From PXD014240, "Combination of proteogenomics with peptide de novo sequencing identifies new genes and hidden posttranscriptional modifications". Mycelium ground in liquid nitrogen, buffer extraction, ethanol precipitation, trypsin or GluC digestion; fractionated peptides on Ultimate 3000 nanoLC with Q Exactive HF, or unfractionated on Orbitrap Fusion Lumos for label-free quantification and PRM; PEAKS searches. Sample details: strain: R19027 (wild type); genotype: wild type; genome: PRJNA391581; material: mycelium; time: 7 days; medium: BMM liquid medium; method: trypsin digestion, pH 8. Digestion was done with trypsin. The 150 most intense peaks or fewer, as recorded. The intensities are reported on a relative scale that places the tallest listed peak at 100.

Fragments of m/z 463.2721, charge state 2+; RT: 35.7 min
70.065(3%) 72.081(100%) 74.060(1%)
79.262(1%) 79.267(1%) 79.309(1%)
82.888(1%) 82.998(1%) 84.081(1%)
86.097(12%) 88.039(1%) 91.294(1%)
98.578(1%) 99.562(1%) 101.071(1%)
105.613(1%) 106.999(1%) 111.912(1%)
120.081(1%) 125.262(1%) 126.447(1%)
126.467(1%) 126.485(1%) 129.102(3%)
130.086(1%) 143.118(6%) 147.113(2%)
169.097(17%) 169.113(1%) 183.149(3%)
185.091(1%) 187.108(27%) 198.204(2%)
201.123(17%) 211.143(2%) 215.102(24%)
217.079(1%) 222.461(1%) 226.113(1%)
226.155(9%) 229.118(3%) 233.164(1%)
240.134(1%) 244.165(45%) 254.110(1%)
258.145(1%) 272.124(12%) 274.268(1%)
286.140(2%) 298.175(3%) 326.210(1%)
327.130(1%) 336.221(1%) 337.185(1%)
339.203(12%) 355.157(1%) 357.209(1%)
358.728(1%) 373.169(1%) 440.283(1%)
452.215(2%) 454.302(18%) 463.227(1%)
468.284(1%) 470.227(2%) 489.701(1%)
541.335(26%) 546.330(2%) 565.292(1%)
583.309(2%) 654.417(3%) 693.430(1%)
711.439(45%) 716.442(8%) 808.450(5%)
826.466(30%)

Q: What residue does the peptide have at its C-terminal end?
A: It is lysine (K).

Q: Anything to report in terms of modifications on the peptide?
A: No, none to report.

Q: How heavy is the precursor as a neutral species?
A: 924.530 Da, which is the difference m/z − 1.00728 multiplied by 2.

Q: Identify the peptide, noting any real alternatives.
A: VDGLSPLPK, probability 99%

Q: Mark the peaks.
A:
- Imm-P, 70.065
- Imm-V, 72.081
- Imm-K-NH3, 84.081
- Imm-L/I, 86.097
- Imm-D, 88.039
- y1-H2O, 129.102
- y1-NH3, 130.086
- y1, 147.113
- PL-CO internal, 183.149
- SP internal, 185.091
- a2, 187.108
- LS internal, 201.123
- PL internal, 211.143
- b2, 215.102
- y2-H2O, 226.155
- GLS-H2O internal, 240.134
- y2, 244.165
- b3-H2O, 254.110
- GLS internal, 258.145
- b3, 272.124
- DGL internal, 286.140
- LSP internal, 298.175
- DGLS internal, 373.169
- y4, 454.302
- y5, 541.335
- y6, 654.417
- y7-H2O, 693.430
- y7, 711.439
- y8-H2O, 808.450
- y8, 826.466